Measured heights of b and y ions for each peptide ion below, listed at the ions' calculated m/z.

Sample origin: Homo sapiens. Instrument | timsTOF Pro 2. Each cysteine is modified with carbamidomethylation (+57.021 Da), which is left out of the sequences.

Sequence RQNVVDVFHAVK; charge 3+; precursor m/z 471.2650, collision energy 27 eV
m/z 958.51, Int. 33 [b8]
m/z 815.44, Int. 41 [y7]
m/z 811.44, Int. 40 [b7]
m/z 712.37, Int. 56 [b6]
m/z 601.35, Int. 77 [y5]
m/z 498.28, Int. 39 [b4]
m/z 399.21, Int. 100 [b3]
m/z 317.22, Int. 16 [y3]
m/z 285.17, Int. 28 [b2]

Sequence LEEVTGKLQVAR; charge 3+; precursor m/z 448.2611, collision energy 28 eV
m/z 971.60, Int. 5 [y9]
m/z 872.53, Int. 22 [y8]
m/z 771.48, Int. 20 [y7]
m/z 757.41, Int. 12 [b7]
m/z 714.46, Int. 9 [y6]
m/z 615.35, Int. 23 [y11++]
m/z 586.37, Int. 100 [y5]
m/z 550.82, Int. 22 [y10++]
m/z 486.30, Int. 20 [y9++]
m/z 473.28, Int. 45 [y4]
m/z 436.77, Int. 27 [y8++]
m/z 386.25, Int. 28 [y7++]
m/z 372.18, Int. 9 [b3]
m/z 357.73, Int. 16 [y6++]
m/z 345.22, Int. 4 [y3]
m/z 246.16, Int. 21 [y2]
m/z 243.13, Int. 7 [b2]

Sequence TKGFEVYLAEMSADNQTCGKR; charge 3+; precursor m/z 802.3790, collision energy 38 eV
m/z 1467.63, Int. 15 [y13]
m/z 1269.62, Int. 61 [b11]
m/z 1138.58, Int. 12 [b10]
m/z 1136.51, Int. 52 [y10]
m/z 1088.49, Int. 58 [y19++]
m/z 1059.98, Int. 100 [y18++]
m/z 1049.48, Int. 51 [y9]
m/z 1009.54, Int. 12 [b9]
m/z 986.45, Int. 35 [y17++]
m/z 978.44, Int. 12 [y8]
m/z 938.50, Int. 14 [b8]
m/z 921.93, Int. 71 [y16++]
m/z 872.39, Int. 66 [y15++]
m/z 863.42, Int. 34 [y7]
m/z 825.41, Int. 14 [b7]
m/z 790.86, Int. 19 [y14++]
m/z 749.37, Int. 14 [y6]
m/z 698.80, Int. 52 [y12++]
m/z 662.35, Int. 12 [b6]
m/z 634.28, Int. 32 [y11++]
m/z 621.31, Int. 73 [y5]
m/z 568.76, Int. 27 [y10++]
m/z 563.28, Int. 52 [b5]
m/z 525.24, Int. 54 [y9++]
m/z 520.27, Int. 36 [y4]
m/z 505.27, Int. 58 [b9++]
m/z 360.24, Int. 12 [y3]
m/z 287.17, Int. 14 [b3]
m/z 230.15, Int. 59 [b2]

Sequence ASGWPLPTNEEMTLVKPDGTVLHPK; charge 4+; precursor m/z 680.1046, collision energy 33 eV
m/z 1158.62, Int. 11 [y21++]
m/z 1110.09, Int. 12 [y20++]
m/z 1091.62, Int. 45 [y10]
m/z 1053.55, Int. 39 [y19++]
m/z 963.53, Int. 25 [y9]
m/z 924.46, Int. 12 [b9]
m/z 897.48, Int. 11 [y16++]
m/z 832.96, Int. 27 [y15++]
m/z 702.91, Int. 44 [y13++]
m/z 652.39, Int. 12 [y12++]
m/z 612.31, Int. 33 [b6]
m/z 595.85, Int. 26 [y11++]
m/z 546.31, Int. 79 [y10++]
m/z 499.23, Int. 88 [b5]
m/z 482.27, Int. 100 [y9++]
m/z 402.18, Int. 47 [b4]
m/z 381.22, Int. 33 [y3]

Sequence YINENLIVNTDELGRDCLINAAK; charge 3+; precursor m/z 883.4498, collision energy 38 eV
m/z 1186.60, Int. 45 [y21++]
m/z 1065.05, Int. 55 [y19++]
m/z 1008.03, Int. 21 [y18++]
m/z 951.49, Int. 100 [y17++]
m/z 894.95, Int. 47 [y16++]
m/z 747.37, Int. 66 [b6]
m/z 680.36, Int. 92 [y12++]
m/z 559.29, Int. 79 [y10++]
m/z 391.20, Int. 49 [b3]
m/z 277.15, Int. 47 [b2]

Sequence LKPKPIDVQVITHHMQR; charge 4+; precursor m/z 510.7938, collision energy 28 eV
m/z 1021.54, Int. 12 [y8]
m/z 922.47, Int. 51 [y7]
m/z 809.38, Int. 100 [y6]
m/z 787.42, Int. 51 [y13++]
m/z 738.89, Int. 28 [y12++]
m/z 708.34, Int. 43 [y5]
m/z 682.35, Int. 45 [y11++]
m/z 624.84, Int. 77 [y10++]
m/z 571.28, Int. 14 [y4]
m/z 564.39, Int. 33 [b5]
m/z 511.27, Int. 60 [y8++]
m/z 461.74, Int. 55 [y7++]
m/z 434.22, Int. 92 [y3]
m/z 354.67, Int. 66 [y5++]
m/z 339.24, Int. 51 [b3]
m/z 242.19, Int. 27 [b2]